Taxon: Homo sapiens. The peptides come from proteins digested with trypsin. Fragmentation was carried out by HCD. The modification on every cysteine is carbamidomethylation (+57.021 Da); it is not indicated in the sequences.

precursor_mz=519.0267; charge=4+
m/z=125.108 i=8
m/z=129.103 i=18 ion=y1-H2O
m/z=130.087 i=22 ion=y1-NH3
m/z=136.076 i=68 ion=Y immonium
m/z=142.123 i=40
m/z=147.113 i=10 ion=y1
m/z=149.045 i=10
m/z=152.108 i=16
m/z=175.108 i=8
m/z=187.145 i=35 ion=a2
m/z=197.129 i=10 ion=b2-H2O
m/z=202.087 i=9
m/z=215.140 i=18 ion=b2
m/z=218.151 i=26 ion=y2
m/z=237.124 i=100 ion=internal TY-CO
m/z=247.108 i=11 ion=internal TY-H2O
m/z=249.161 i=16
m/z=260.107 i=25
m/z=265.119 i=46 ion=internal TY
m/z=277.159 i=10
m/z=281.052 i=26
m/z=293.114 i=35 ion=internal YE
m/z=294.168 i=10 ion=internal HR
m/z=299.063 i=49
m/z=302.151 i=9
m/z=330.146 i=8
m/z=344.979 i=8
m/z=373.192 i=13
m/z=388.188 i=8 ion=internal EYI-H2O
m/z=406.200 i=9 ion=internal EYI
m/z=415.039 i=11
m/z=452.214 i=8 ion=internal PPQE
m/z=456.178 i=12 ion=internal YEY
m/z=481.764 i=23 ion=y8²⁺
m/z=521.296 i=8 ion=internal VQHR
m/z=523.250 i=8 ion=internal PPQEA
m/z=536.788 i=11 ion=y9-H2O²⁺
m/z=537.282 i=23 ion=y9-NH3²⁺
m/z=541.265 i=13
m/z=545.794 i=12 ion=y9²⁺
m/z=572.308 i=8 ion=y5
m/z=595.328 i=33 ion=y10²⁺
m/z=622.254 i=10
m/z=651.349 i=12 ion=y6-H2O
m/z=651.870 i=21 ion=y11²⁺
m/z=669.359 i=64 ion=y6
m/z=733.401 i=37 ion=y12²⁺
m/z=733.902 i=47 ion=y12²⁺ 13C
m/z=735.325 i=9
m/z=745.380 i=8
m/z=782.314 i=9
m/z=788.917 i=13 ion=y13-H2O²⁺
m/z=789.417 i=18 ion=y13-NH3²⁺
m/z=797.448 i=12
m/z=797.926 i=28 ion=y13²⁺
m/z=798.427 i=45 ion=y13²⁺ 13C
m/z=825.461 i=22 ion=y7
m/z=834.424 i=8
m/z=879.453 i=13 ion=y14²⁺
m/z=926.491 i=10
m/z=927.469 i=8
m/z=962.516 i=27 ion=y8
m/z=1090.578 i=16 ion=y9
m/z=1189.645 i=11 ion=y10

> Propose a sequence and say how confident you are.
LTTYEYIVQHRPPQEAK
Certainty: very high, 99%

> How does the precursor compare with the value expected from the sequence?
The expected m/z is 519.0245, making the error +4.1 ppm.

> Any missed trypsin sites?
No site was missed.

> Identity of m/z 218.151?
The peak at m/z 218.151 is assigned to y2, which represents the last 2 residues (AK), charge 1+.

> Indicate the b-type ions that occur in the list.
b2.